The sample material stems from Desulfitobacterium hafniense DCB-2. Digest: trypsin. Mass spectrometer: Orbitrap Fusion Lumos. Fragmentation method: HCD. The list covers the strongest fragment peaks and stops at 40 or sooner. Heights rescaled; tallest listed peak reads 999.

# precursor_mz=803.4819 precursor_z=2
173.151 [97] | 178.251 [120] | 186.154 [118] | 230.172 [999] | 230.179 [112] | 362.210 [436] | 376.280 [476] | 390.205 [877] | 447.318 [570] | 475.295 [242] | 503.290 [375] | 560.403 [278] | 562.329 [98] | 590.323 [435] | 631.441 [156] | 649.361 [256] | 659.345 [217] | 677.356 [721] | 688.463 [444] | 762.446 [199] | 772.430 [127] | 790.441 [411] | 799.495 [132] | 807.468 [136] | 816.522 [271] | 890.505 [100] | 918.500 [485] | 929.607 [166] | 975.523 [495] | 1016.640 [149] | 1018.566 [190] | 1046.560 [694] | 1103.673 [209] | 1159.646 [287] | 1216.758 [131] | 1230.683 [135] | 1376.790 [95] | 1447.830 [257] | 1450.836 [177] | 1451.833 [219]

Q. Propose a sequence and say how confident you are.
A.
1. [TMT6plex]-C[Carbamidomethyl]LSSLQGAIAK[TMT6plex], probability 99%

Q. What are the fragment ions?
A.
ion	m/z
y1	376.28
y2	447.32
y3	560.40
y4	631.44
y5	688.46
y6	816.52
y7	929.61
y8	1016.64
y9	1103.67
y10	1216.76
b1	390.21
b2	503.29
b3	590.32
b4	677.36
b5	790.44
b6	918.50
b7	975.52
b8	1046.56
b9	1159.65
b10	1230.68
y6-NH3	799.50
b4-H2O	659.35
b5-H2O	772.43
a1	362.21
a2	475.30
a3	562.33
a4	649.36
a5	762.45
a6	890.51
a8	1018.57
cleaved tag	230.17

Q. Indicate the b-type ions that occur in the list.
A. b1, b2, b3, b4, b5, b6, b7, b8, b9 and b10.